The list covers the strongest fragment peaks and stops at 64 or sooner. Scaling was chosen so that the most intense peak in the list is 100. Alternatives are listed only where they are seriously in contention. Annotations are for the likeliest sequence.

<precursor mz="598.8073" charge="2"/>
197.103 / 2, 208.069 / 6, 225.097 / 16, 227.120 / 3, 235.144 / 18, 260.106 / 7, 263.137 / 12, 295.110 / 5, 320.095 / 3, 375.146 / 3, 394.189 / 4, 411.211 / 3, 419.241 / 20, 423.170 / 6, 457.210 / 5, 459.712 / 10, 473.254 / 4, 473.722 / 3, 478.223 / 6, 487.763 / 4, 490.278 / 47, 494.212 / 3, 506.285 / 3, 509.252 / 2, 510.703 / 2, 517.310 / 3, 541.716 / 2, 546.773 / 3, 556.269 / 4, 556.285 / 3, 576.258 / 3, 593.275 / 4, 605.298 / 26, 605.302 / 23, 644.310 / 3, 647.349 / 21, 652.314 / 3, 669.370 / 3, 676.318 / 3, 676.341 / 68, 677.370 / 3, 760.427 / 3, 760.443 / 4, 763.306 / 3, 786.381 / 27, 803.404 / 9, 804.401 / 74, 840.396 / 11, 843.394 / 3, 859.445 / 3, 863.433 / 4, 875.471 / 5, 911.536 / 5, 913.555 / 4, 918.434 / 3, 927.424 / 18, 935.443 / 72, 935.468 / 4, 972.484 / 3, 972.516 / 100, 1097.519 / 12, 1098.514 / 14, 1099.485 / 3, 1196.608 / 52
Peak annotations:
  647.349 y5
  760.443 y6
  875.471 y7
  972.516 y8
  225.097 b2
  546.773 y9-NH3^2
  197.103 a2
  1196.608 p
Top candidate: SHPDLMVLER
Confidence: 0.90
Mods: none
Molecular formula: C51H85N15O16S
Mass error: -1.6 ppm
Matched intensity: 25%
Taxon: Caulobacter vibrioides
Observed mass: 1195.600 Da
Stretches of unproven order: S1-H2, M6-R10
Likely also present: VYMQADAPFR (2+, m/z 599.29): b2 263.137, y3 419.241, y4 490.278, b5 593.275, y5 605.302, y6 676.341, y7 804.401, y8 935.443

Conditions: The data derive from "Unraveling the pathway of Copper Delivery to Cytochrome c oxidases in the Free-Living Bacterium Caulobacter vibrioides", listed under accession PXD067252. The sample was obtained from Caulobacter vibrioides NA1000. Sample details: strain: NA1000; material: whole cells. Enzyme: trypsin. Measurements were performed with timsTOF Pro as the instrument.